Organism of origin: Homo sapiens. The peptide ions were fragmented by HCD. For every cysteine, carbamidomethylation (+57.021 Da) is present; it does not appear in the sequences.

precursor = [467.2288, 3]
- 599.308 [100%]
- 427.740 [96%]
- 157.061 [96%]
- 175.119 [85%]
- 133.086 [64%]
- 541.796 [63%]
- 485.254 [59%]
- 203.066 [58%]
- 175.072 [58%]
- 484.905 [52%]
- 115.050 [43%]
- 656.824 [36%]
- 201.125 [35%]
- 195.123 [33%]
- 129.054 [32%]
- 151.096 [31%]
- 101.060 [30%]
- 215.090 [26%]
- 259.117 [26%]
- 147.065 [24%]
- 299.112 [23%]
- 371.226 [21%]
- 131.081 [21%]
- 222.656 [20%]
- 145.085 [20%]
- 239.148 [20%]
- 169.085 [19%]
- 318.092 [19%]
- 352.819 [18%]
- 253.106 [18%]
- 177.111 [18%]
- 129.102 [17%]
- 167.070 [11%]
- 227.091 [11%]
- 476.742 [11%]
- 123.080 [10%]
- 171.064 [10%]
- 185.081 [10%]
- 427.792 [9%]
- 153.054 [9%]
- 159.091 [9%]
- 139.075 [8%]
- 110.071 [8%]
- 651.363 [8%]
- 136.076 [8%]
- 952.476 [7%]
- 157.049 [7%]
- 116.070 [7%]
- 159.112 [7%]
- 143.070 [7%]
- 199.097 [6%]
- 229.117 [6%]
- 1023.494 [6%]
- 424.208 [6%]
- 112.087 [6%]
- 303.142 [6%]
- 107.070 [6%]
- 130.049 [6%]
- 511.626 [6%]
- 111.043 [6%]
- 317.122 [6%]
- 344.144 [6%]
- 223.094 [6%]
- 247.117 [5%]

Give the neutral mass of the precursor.
1398.665 Da, where the mass equals 3 times (m/z − 1.00728).

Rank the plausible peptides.
SDDIDWLRSHR
Confidence: very high

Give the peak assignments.
- y1, 175.119
- y6++, 427.740
- y7++, 485.254
- y8++, 541.796
- y9++, 599.308
- y10++, 656.824
- b2, 203.066
- b3, 318.092
- y5-NH3, 651.363
- y7-NH3, 952.476
- y7-NH3++, 476.742
- a2, 175.072
- internal DI-CO, 201.125
- internal DI, 229.117
- internal DDI, 344.144
- H immonium, 110.071
- R-NH3 immonium, 112.087
- W immonium, 159.091